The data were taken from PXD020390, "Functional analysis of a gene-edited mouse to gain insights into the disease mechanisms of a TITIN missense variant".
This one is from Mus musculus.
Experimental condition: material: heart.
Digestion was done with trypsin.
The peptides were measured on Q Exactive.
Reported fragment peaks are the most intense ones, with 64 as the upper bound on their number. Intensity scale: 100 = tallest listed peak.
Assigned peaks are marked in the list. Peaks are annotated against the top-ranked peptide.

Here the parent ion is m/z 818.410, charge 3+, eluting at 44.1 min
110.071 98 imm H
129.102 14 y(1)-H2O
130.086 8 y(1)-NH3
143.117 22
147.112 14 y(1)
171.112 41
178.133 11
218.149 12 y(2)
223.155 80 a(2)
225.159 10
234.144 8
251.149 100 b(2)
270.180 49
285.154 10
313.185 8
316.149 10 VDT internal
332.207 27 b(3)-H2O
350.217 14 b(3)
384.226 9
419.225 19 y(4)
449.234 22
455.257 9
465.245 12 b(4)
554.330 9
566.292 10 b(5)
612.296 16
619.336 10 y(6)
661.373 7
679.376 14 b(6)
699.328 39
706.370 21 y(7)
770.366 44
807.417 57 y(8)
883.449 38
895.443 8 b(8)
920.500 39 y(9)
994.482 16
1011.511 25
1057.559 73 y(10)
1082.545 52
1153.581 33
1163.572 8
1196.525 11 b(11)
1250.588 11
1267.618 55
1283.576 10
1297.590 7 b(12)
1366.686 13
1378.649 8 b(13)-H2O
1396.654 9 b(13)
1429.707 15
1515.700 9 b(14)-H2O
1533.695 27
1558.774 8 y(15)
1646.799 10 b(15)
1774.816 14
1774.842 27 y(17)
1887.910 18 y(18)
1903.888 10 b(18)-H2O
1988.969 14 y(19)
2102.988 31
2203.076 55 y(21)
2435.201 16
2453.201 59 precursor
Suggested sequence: HLVDTISEEGDTVHLTSSISNAK
Estimated confidence: 99%
Next best: n/a
Modified residues: none; Formula: C103H169N29O40; Theoretical neutral mass: 2452.2082 Da; Intensity explained: 57%; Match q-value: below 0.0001; Taxon: Mus musculus; Neutral mass: 2452.208 Da
Probable second peptide in the scan: AVVVNAAQLASYSQSK [z=2] - b(2) 171.11, y(2) 234.14, b(3) 270.18, y(4) 449.23, b(6) 554.33, y(5) 612.30, y(6) 699.33, y(7) 770.37, y(8) 883.45, y(9) 1011.51, y(10) 1082.55, y(11) 1153.58, y(12) 1267.62, y(13) 1366.69